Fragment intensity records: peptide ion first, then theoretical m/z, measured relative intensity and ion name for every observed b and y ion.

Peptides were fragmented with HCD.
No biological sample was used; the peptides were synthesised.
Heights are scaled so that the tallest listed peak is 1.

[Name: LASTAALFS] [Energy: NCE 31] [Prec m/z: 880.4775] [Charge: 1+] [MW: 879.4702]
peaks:
(185.1284 0.32) <b2>
(253.1183 0.30) <y2>
(272.1605 0.13) <b3>
(373.2082 0.11) <b4>
(444.2453 0.69) <b5>
(515.2824 1.00) <b6>
(628.3665 0.20) <b7>
(775.4349 0.09) <b8>
//

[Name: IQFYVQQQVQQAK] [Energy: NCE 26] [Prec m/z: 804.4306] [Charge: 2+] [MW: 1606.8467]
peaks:
(147.1128 0.08) <y1>
(218.1499 0.14) <y2>
(242.1499 1.00) <b2>
(346.2085 0.15) <y3>
(389.2183 0.49) <b3>
(474.2671 0.25) <y4>
(479.2592 0.03) <y8^2+>
(528.7935 0.05) <y9^2+>
(552.2817 0.16) <b4>
(573.3355 0.19) <y5>
(610.3251 0.02) <y10^2+>
(651.3501 0.11) <b5>
(683.8593 0.19) <y11^2+>
(701.3940 0.20) <y6>
(747.8886 0.06) <y12^2+>
(779.4086 0.05) <b6>
(829.4526 0.30) <y7>
(907.4672 0.05) <b7>
(957.5112 0.64) <y8>
(1035.5258 0.05) <b8>
(1056.5796 0.49) <y9>
(1134.5942 0.06) <b9>
(1219.6429 0.38) <y10>
(1262.6528 0.02) <b10>
(1366.7114 0.59) <y11>
(1390.7114 0.02) <b11>
(1461.7485 0.01) <b12>
//

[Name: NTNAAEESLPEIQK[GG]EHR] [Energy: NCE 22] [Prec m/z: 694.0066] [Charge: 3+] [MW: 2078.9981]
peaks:
(175.1190 0.01) <y1>
(216.0979 0.38) <b2>
(312.1779 0.01) <y2>
(330.1408 0.06) <b3>
(401.1779 0.18) <b4>
(441.2205 0.01) <y3>
(472.2150 0.05) <b5>
(575.8018 0.17) <y8^2+>
(601.2576 0.02) <b6>
(632.3439 0.06) <y9^2+>
(675.8599 0.16) <y10^2+>
(740.3812 0.28) <y11^2+>
(804.9025 0.58) <y12^2+>
(811.4169 0.03) <y5>
(817.3323 0.01) <b8>
(840.4210 0.94) <y13^2+>
(875.9396 0.59) <y14^2+>
(932.9610 1.00) <y15^2+>
(983.4849 0.04) <y16^2+>
(1150.5963 0.15) <y8>
//

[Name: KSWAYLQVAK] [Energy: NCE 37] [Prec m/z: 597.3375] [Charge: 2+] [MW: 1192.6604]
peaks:
(147.1128 0.78) <y1>
(216.1343 0.33) <b2>
(218.1499 1.00) <y2>
(317.2183 0.59) <y3>
(375.2027 0.07) <b6^2+>
(402.2136 0.07) <b3>
(445.2769 0.48) <y4>
(473.2507 0.15) <b4>
(558.3610 0.48) <y5>
(636.3140 0.41) <b5>
(721.4243 0.56) <y6>
(749.3981 0.37) <b6>
(792.4614 0.56) <y7>
(877.4567 0.30) <b7>
(976.5251 0.07) <b8>
(978.5407 0.33) <y8>
(1047.5621 0.04) <b9>
(1065.5728 0.41) <y9>
//

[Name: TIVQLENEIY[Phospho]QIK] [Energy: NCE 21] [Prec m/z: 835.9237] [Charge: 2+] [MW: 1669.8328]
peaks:
(147.1128 0.15) <y1>
(215.1390 0.25) <b2>
(260.1969 0.08) <y2>
(314.2074 0.18) <b3>
(388.2554 0.12) <y3>
(442.2660 0.22) <b4>
(555.3501 0.23) <b5>
(615.2943 0.02) <y9^2+>
(631.2851 0.26) <y4>
(679.3236 0.35) <y10^2+>
(684.3926 0.18) <b6>
(728.8578 1.00) <y11^2+>
(744.3691 0.10) <y5>
(785.3998 0.02) <y12^2+>
(798.4356 0.03) <b7>
(873.4117 0.08) <y6>
(927.4782 0.09) <b8>
(987.4547 0.37) <y7>
(1040.5623 0.11) <b9>
(1116.4973 0.37) <y8>
(1229.5813 0.34) <y9>
(1283.5919 0.08) <b10>
(1357.6399 0.12) <y10>
(1411.6505 0.07) <b11>
(1456.7084 0.12) <y11>
(1524.7345 0.14) <b12>
//

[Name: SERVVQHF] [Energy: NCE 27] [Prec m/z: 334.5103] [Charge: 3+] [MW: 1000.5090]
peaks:
(166.0863 0.26) <y1>
(187.0951 0.09) <b3^2+>
(217.0819 0.08) <b2>
(236.6293 0.03) <b4^2+>
(265.6397 0.02) <y4^2+>
(303.1452 0.48) <y2>
(350.1928 0.02) <b6^2+>
(373.1830 0.41) <b3>
(393.2245 0.58) <y6^2+>
(418.7223 0.01) <b7^2+>
(431.2037 0.14) <y3>
(457.7458 1.00) <y7^2+>
(472.2514 0.35) <b4>
(530.2722 0.15) <y4>
(571.3198 0.06) <b5>
(629.3406 0.04) <y5>
(699.3784 0.17) <b6>
//

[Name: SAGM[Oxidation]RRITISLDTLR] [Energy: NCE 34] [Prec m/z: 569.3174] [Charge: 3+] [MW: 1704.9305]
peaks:
(159.0764 0.23) <b2>
(175.1190 0.92) <y1>
(389.2507 1.00) <y3>
(504.2776 0.31) <y4>
(594.3589 0.08) <y10^2+>
(617.3617 0.23) <y5>
(659.3508 0.46) <b12^2+>
(704.3937 0.54) <y6>
(709.8746 0.15) <b13^2+>
(766.4167 0.15) <b14^2+>
(817.4778 0.15) <y7>
(918.5255 0.08) <y8>
//

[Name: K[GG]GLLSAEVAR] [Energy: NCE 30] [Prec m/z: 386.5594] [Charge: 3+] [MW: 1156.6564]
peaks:
(173.1159 0.02) <y3^2+>
(175.1190 0.50) <y1>
(246.1561 0.50) <y2>
(300.1666 0.19) <b2>
(345.2245 0.88) <y3>
(413.2507 0.99) <b3>
(474.2671 1.00) <y4>
(526.3348 0.25) <b4>
(545.3042 0.57) <y5>
(613.3668 0.15) <b5>
(632.3362 0.90) <y6>
(684.4039 0.15) <b6>
(745.4203 0.07) <y7>
(813.4465 0.05) <b7>
//